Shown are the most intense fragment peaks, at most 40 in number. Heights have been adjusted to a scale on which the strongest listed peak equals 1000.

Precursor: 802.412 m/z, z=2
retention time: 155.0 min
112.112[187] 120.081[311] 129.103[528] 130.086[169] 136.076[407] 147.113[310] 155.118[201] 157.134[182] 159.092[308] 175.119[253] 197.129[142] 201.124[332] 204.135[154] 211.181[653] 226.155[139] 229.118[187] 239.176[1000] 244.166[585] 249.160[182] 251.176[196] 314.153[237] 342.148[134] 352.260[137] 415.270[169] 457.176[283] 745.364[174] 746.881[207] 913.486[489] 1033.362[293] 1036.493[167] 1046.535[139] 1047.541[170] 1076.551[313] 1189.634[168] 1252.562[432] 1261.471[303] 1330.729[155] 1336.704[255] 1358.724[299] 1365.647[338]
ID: (+26.02)-VLISEYQHFQEGK (prob. 0.80); none of these (prob. 0.20)
Labelled peaks:
120.081,F immonium
129.103,y1-H2O
130.086,y1-NH3
136.076,Y immonium
147.113,y1
204.135,y2
211.181,a2
239.176,b2
352.260,b3
745.364,y6
1036.493,y8
1252.562,y10
1365.647,y11

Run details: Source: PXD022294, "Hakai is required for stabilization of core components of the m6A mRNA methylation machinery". The sample comes from Drosophila melanogaster. Conditions of this sample: strain: S2R+; material: cells; genotype: control knockdown (lacZ dsRNA). Peptides were produced with trypsin as the protease. The fragmentation method was HCD, and the measurements were made on Q Exactive Plus.